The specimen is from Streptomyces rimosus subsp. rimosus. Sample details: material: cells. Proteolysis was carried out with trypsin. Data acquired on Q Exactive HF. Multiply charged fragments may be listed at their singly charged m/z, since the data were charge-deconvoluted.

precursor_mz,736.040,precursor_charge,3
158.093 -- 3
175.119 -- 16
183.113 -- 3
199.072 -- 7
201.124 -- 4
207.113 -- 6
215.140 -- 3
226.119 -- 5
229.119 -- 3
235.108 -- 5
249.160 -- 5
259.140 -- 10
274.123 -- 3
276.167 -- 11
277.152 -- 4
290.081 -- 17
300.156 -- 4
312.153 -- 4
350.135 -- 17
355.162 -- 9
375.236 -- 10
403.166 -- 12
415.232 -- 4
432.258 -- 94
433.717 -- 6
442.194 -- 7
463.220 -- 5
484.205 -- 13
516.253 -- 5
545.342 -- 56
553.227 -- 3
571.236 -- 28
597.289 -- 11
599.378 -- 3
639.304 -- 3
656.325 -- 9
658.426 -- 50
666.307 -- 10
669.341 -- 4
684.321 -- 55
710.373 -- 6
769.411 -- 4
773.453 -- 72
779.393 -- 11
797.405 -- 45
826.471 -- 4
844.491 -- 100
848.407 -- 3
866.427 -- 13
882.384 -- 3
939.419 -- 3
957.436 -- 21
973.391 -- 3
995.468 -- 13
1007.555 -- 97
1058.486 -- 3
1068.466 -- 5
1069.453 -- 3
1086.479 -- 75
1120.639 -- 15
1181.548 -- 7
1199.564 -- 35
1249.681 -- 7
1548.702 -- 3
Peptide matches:
1. SPQEEILC[Carbamidomethyl]ELYADLLGVTR | 99%
Mods: carbamidomethylation on C8; Share of listed intensity explained: 93%; Cleavages seen: 15 of 18; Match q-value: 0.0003; Protein match: Tyrocidine synthase 3 (tycC3, A0ABY3YY77); Position in protein: 1963-1981; Organism: Streptomyces rimosus; Residues the ladder does not order: S1-E4
Fragment annotation: y1-NH3 (158.09), y1 (175.12), int VT-H2O (183.11), int VT (201.12), int YA-CO (207.11), int PQ (226.12), int DL (229.12), int YA (235.11), y2-NH3 (259.14), int LC[Carbamidomethyl] (274.12), y2 (276.17), int C[Carbamidomethyl]E (290.08), int ADL (300.16), int YAD (350.14), int PQE (355.16), y3 (375.24), int LC[Carbamidomethyl]E (403.17), y4-NH3 (415.23), y4 (432.26), b4 (442.19), int LYAD (463.22), int PQEE (484.21), int EILC[Carbamidomethyl] (516.25), y5 (545.34), b5-H2O (553.23), b5 (571.24), int PQEEI (597.29), a6 (656.33), y6 (658.43), b6-H2O (666.31), b6 (684.32), int PQEEIL (710.37), a7 (769.41), y7 (773.45), b7-H2O (779.39), b7 (797.41), y8 (844.49), b8-H2O (939.42), b8 (957.44), y9 (1007.56), a9 (1058.49), b9-H2O (1068.47), b9-NH3 (1069.45), b9 (1086.48), y10 (1120.64), b10-H2O (1181.55), b10 (1199.56), y11 (1249.68), b13 (1548.70)